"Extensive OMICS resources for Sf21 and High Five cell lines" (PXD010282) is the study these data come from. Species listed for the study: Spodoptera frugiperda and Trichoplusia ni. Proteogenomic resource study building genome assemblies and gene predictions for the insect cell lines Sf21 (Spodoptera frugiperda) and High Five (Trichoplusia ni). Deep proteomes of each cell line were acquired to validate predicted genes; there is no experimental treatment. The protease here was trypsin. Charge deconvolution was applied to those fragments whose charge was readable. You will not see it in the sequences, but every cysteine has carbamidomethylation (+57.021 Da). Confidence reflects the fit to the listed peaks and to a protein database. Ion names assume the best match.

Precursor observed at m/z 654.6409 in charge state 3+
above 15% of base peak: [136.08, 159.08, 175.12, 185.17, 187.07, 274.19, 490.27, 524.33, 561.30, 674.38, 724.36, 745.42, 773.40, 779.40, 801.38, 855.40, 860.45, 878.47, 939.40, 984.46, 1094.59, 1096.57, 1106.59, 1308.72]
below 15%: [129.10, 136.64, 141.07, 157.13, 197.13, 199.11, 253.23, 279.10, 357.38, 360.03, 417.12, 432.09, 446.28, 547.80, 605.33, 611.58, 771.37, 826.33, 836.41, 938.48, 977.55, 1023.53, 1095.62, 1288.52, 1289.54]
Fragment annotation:
ion	m/z
y1+	175.12
y2+	274.19
y4+	490.27
y5+	561.30
y6+	674.38
y7+	745.42
y8+	860.45
y9+	1023.53
y15++	773.40
b2+	187.07
b4+	417.12
b9+	826.33
b10+	939.40
b13+	1288.52
a2+	159.08
internal YD	279.10
Imm-Y	136.08
Candidate: GEDDPPSGALYDALATDVR (secure)
Modifications: none
Theoretical neutral mass: 1960.9014 Da
Matched intensity: 47%
Bond coverage: 11 of 18
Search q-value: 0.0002
Source protein: Nonsense-mediated mRNA decay factor SMG8 (LOC113493428, A0A7E5VFZ6)
Protein's organism: Trichoplusia ni